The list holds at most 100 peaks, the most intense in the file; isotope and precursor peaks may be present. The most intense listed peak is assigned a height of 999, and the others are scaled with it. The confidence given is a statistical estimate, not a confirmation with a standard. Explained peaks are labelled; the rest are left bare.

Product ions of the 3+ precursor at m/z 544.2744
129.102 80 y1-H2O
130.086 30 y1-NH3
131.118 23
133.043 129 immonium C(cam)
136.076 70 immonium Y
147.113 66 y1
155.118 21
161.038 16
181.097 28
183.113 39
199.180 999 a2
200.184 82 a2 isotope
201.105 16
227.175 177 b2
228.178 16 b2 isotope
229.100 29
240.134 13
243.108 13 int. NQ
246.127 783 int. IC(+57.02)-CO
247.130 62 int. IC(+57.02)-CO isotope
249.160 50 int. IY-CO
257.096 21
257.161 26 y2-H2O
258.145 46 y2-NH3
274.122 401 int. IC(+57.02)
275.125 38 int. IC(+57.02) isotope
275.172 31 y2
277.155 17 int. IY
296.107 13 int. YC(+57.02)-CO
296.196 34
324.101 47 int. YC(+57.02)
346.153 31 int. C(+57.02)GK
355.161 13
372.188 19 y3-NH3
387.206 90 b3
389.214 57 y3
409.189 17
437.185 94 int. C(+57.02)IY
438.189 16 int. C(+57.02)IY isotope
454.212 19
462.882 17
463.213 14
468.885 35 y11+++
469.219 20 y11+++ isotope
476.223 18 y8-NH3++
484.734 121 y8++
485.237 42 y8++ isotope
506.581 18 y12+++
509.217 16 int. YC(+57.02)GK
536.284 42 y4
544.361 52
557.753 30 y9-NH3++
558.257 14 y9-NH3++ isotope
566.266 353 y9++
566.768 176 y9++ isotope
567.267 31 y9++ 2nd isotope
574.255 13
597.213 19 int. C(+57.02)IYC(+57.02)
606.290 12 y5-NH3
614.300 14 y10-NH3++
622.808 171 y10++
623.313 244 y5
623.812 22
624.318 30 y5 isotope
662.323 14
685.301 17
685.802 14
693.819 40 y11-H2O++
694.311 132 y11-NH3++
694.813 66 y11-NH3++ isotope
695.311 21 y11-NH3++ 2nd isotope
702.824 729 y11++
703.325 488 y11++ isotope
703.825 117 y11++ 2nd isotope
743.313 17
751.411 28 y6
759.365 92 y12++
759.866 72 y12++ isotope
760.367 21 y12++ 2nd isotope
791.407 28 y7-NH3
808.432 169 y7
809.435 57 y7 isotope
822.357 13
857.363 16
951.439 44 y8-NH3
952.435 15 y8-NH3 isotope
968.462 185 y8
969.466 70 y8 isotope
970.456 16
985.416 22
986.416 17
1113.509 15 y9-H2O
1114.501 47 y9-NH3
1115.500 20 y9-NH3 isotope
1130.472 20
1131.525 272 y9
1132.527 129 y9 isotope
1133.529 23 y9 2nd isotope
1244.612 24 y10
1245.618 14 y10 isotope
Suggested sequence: LIC(+57.02)IYC(+57.02)GKSFNQK
Estimated confidence: confident
Mods: carbamidomethylation on C3 and carbamidomethylation on C6
Monoisotopic mass: 1629.8007 Da
Share of listed intensity explained: 93%
Bonds covered: 12 of 12
Observed mass: 1629.801 Da
Residues the ladder does not order: none

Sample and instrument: Conditions of this sample: run type: standard. Frag. method: HCD. Origin: chemical peptide synthesis.